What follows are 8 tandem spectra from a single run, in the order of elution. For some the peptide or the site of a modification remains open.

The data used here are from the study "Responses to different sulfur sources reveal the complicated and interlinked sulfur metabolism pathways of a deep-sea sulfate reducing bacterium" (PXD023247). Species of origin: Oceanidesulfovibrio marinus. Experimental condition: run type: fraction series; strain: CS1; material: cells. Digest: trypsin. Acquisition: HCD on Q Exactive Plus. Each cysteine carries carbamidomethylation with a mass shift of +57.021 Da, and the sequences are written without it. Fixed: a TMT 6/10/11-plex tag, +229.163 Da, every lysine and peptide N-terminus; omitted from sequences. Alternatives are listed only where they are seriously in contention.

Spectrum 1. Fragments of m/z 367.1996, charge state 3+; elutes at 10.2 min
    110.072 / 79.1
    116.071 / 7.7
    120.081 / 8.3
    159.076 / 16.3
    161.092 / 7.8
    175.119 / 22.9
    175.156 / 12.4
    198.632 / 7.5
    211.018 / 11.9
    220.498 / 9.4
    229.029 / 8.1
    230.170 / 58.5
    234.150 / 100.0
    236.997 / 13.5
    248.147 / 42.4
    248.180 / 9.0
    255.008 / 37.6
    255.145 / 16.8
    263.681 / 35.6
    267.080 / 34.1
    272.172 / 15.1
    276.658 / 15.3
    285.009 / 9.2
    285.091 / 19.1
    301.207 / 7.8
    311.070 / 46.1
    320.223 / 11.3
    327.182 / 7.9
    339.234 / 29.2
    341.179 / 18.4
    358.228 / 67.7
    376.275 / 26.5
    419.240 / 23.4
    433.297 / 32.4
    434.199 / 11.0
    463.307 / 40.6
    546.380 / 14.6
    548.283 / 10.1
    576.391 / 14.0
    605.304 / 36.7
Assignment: AGHGEFPR
Certainty: confident, 99%
Precursor error: -0.3 ppm
Explained intensity: 42%
Cleavages seen: 7 of 7
Neutral mass: 1098.577 Da
Peak assignments:
110.072	imm. H
358.228	b2
230.170	cleaved tag
248.147	b3 2+
605.304	y5
419.240	y3
175.119	y1
341.179	b5 2+
255.145	y2-NH3
276.658	b4 2+
272.172	y2
548.283	y4
120.081	imm. F
301.207	b1

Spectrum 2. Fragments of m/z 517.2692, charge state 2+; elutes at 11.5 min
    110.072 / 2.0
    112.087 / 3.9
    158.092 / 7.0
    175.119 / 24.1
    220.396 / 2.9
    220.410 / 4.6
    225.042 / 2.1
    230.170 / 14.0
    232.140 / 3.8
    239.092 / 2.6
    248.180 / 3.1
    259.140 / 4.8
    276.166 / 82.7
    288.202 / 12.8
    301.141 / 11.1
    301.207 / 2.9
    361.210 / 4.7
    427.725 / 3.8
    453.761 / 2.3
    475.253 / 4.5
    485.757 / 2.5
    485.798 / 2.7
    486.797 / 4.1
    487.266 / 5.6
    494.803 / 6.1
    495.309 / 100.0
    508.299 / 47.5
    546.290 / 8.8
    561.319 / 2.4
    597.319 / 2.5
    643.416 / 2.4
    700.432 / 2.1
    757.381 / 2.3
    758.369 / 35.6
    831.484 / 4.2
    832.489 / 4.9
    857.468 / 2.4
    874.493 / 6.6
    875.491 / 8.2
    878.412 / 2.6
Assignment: MNAPDTR
Certainty: fairly confident, 95%
Precursor error: +1.3 ppm
Explained intensity: 42%
Cleavages seen: 5 of 6
From protein: SufD family Fe-S cluster assembly protein (DQK91_11755, A0A6P1ZIQ2)
Species: Oceanidesulfovibrio marinus
Neutral mass: 1032.524 Da
Peak assignments:
276.166	y2
758.369	b5
175.119	y1
230.170	cleaved tag
546.290	b3
158.092	y1-NH3
259.140	y2-NH3
361.210	b1
475.253	b2
112.087	imm. R-NH3

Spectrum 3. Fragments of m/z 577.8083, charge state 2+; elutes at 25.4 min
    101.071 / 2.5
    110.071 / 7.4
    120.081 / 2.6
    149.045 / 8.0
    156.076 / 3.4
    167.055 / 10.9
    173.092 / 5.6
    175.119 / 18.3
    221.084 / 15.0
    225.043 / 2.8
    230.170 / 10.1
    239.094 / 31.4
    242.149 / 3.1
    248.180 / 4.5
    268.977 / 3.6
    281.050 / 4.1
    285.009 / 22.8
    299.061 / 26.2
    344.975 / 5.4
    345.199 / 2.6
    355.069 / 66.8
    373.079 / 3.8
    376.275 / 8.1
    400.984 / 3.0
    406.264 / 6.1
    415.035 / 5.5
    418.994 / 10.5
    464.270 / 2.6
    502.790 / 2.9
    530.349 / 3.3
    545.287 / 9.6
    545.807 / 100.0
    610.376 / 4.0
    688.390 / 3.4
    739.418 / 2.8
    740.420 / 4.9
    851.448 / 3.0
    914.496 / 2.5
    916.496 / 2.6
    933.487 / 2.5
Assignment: M[Oxidation]FEVVER
Certainty: doubtful, 35%
Not ruled out: another sequence or form, leaning, 65%
Neutral mass: 1153.602 Da
Peak assignments:
545.807	parent-CH4SO 2+
175.119	y1
230.170	cleaved tag
688.390	b4-CH4SO
851.448	b5
916.496	b6-CH4SO
120.081	imm. F

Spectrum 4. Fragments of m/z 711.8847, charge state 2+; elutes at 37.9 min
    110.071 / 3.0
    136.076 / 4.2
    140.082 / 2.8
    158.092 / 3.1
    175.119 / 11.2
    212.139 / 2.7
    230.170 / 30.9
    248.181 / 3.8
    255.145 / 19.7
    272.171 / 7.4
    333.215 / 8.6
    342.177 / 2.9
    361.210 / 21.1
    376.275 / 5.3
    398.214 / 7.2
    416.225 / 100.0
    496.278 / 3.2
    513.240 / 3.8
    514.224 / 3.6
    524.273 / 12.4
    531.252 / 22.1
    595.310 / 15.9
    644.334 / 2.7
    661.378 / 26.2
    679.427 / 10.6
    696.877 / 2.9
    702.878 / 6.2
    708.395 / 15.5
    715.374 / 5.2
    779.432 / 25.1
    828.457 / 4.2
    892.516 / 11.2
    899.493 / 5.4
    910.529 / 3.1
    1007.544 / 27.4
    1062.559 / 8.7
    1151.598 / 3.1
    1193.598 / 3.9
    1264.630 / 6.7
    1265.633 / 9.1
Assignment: MYALAIN[Deamidated]GSPR
Certainty: confident, 99%
Precursor error: +0.6 ppm
Explained intensity: 83%
Cleavages seen: 9 of 10
From protein: Flavodoxin family protein (DQK91_06290, A0A6P1ZI48)
Species: Oceanidesulfovibrio marinus
Neutral mass: 1421.755 Da
Peak assignments:
416.225	y4
230.170	cleaved tag
1007.544	b7
779.432	b5
531.252	y5
361.210	b1
255.145	y2-NH3
595.310	b3
708.395	b4
524.273	b2
892.516	b6
175.119	y1
1062.559	y10
333.215	a1
272.171	y2
398.214	y4-H2O
702.878	parent-H2O 2+
899.493	y9
715.374	y7
828.457	y8
136.076	imm. Y
513.240	y5-H2O
514.224	y5-NH3
496.278	a2
158.092	y1-NH3
1151.598	b9
342.177	y3-NH3
644.334	y6

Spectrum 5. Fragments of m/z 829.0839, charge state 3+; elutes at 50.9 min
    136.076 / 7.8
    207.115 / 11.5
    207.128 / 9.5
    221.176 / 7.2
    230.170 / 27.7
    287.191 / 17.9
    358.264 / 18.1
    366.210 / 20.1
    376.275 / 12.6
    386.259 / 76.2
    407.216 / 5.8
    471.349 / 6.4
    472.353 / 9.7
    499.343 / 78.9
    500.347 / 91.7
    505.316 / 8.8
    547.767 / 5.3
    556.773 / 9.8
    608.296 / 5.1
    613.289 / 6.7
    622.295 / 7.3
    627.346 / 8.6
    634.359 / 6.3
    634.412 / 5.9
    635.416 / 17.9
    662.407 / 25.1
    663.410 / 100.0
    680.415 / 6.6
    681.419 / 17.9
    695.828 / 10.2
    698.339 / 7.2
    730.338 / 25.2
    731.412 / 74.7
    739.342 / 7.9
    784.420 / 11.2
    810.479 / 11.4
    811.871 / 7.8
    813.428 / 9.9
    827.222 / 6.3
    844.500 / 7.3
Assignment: M[Oxidation]LHWPDSMFSYIPEEK selected as M+1
Certainty: confident, 98%
Explained intensity: 35%
Cleavages seen: 11 of 15
From protein: FprA family A-type flavoprotein (DQK91_13865, A0A6P1ZEH7)
Species: Oceanidesulfovibrio marinus
Neutral mass: 2484.230 Da (M+1 peak)
Peak assignments:
731.412	y4
230.170	cleaved tag
730.338	b10-H2O 2+
366.210	y4 2+
358.264	y1-H2O
376.275	y1
695.828	b9 2+
813.428	b4
556.773	b7 2+
505.316	y2
627.346	b3
739.342	b10 2+
136.076	imm. Y
811.871	b11-H2O 2+
844.500	y5
622.295	b8 2+
613.289	b8-H2O 2+
634.359	y3
407.216	b4 2+
547.767	b7-H2O 2+

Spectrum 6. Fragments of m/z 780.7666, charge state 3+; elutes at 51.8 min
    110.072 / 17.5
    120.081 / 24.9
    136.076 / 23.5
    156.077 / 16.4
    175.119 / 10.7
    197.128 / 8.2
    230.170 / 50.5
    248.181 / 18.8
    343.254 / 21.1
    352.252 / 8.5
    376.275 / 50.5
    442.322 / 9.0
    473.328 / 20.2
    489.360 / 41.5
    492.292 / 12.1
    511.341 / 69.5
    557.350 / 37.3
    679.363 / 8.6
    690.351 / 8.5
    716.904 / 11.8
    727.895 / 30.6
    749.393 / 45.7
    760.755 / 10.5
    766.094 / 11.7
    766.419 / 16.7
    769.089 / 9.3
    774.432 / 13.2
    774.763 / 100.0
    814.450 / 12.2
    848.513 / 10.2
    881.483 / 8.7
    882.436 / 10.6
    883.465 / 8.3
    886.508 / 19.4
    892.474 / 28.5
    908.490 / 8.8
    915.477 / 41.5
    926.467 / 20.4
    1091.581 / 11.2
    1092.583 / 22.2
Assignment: LVDTLDRGEELPFDLK + a sodium ion in place of a proton (+21.982 Da) (site open)
Certainty: tentative, 40%
Not ruled out: another sequence or form, tentative, 60%
Neutral mass: 2339.278 Da
Peak assignments:
774.763	parent-H2O 3+
376.275	y1
230.170	cleaved tag
489.360	y2
557.350	b3
727.895	y10 2+
892.474	y13 2+
120.081	imm. F
343.254	b1
926.467	b14 2+
886.508	b6
492.292	y6 2+
442.322	b2
679.363	b10 2+
883.465	y13-H2O 2+

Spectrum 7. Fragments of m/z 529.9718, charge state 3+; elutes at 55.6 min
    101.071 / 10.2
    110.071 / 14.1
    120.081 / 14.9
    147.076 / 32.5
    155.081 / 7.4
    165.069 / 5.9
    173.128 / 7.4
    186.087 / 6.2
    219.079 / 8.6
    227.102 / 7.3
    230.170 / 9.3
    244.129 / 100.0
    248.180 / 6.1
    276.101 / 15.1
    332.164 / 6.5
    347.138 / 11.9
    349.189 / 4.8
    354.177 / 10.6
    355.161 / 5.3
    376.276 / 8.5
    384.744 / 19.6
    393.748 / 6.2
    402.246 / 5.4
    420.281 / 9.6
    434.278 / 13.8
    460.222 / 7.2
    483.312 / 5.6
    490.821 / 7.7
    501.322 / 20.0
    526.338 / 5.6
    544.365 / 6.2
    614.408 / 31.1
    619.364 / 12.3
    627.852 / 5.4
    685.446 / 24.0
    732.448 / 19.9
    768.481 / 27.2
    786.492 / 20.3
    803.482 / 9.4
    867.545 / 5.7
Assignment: LASLATVLAM[Oxidation]QPQ
Certainty: confident, 99%
Precursor error: +2.0 ppm
Explained intensity: 65%
Cleavages seen: 6 of 12
From protein: ABC transporter ATP-binding protein (DQK91_17485, A0A6P1ZC65)
Species: Oceanidesulfovibrio marinus
Neutral mass: 1586.894 Da
Peak assignments:
244.129	y2
147.076	y1
614.408	b4
768.481	b6-H2O
685.446	b5
786.492	b6
501.322	b3
276.101	internal-M[Oxidation]Q
347.138	internal-AM[Oxidation]Q
354.177	y3-H2O
101.071	imm. Q
230.170	cleaved tag
219.079	internal-AM[Oxidation]
227.102	y2-NH3
460.222	internal-LAM[Oxidation]Q
332.164	internal-LAM[Oxidation]
867.545	b7-H2O
483.312	b3-H2O
355.161	y3-NH3

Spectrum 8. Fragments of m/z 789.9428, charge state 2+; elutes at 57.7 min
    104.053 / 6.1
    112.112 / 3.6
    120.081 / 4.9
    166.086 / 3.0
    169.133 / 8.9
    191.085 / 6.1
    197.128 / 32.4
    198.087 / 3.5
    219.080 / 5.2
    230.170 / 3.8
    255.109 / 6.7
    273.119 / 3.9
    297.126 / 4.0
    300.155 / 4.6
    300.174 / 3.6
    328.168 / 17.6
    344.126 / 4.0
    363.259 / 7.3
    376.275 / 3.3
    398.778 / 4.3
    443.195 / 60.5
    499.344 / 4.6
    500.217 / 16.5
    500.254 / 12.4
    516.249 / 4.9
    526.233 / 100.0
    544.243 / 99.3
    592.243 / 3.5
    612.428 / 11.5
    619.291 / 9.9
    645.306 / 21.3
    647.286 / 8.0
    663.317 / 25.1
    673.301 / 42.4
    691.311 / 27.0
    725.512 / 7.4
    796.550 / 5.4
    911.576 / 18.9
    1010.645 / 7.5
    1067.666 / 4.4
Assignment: VGLILADVGQSMF
Certainty: fairly confident, 90%
Precursor error: +1.3 ppm
Explained intensity: 13%
Cleavages seen: 9 of 12
From protein: Phosphoenolpyruvate synthase (DQK91_06945, A0A6P1ZK04)
Species: Oceanidesulfovibrio marinus
Neutral mass: 1577.871 Da
Peak assignments:
911.576	b7
612.428	b4
1010.645	b8
725.512	b5
104.053	imm. M
796.550	b6
120.081	imm. F
499.344	b3
1067.666	b9
297.126	y2
230.170	cleaved tag
166.086	y1